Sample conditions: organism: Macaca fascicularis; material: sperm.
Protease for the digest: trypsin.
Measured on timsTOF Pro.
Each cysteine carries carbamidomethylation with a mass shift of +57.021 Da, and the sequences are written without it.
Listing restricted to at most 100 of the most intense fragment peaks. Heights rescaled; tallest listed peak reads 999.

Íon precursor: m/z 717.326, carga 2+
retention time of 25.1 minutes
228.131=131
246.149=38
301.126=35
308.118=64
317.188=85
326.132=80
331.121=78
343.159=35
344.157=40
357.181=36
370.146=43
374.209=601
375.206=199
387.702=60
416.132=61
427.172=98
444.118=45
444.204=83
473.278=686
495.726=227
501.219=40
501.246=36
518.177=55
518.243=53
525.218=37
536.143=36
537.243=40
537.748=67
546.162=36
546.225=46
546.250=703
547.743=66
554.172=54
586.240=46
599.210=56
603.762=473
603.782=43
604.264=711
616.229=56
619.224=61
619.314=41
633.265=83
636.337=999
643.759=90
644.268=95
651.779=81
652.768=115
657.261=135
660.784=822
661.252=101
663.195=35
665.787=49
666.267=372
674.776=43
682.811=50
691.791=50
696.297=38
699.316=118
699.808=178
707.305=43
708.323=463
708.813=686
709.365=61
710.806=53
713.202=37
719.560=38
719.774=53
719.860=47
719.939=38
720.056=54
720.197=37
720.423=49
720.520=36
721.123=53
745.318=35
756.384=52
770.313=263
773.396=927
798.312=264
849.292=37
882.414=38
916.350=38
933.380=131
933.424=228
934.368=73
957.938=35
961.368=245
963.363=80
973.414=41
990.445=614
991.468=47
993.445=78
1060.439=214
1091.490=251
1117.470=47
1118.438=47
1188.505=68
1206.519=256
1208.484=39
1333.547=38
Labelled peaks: 317.188 y3 | 374.209 y4 | 473.278 y5 | 636.337 y6 | 773.396 y7 | 933.424 y8 | 990.445 y9 | 495.726 y9^2 | 1091.490 y10 | 546.250 y10^2 | 1206.519 y11 | 603.762 y11^2 | 660.784 y12^2 | 228.131 b2 | 343.159 b3 | 444.204 b4 | 501.219 b5 | 661.252 b6 | 798.312 b7 | 961.368 b8 | 1060.439 b9 | 1117.470 b10 | 1188.505 b11 | 357.181 y4-NH3 | 619.314 y6-NH3 | 973.414 y9-NH3 | 537.243 y10-H2O^2 | 651.779 y12-H2O^2 | 326.132 b3-NH3 | 427.172 b4-NH3 | 586.240 b11-NH3^2 | 770.313 a7 | 933.380 a8 | 708.323 precursor-H2O^2 | 708.813 precursor-NH3^2 | 301.126 int(HY) | 331.121 int(NDT) | 518.177 int(GCHY)
Match: LNDTGCHYVGAAR
Confidence in the match: almost certain
PTMs: only the fixed ones; Matched intensity: 69%; Backbone bonds with an ion: 11 of 12; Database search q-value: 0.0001; Observed mass: 1432.637 Da; Specificity: one end was not made by the enzyme; Order not shown by the fragments: A12-R13